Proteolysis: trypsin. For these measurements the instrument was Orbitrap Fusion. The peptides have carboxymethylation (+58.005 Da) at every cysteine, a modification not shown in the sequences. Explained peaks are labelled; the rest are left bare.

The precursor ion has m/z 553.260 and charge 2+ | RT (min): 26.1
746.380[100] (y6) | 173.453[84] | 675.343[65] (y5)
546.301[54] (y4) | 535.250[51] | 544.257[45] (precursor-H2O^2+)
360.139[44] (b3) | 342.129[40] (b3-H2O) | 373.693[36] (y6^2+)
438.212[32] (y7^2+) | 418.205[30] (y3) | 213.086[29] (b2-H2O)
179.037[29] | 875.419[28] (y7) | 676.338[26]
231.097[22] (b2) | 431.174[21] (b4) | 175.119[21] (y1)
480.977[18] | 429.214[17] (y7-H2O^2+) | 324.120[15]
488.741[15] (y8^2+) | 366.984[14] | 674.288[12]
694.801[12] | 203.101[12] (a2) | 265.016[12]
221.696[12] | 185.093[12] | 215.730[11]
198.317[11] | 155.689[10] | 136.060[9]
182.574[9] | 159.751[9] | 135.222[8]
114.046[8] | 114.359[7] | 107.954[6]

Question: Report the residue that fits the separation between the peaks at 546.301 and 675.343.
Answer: The gap equals 129.042 and corresponds to glutamate (E), which has a residue mass of 129.043.

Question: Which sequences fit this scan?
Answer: (+27.99)-TTEAEKNER - 85%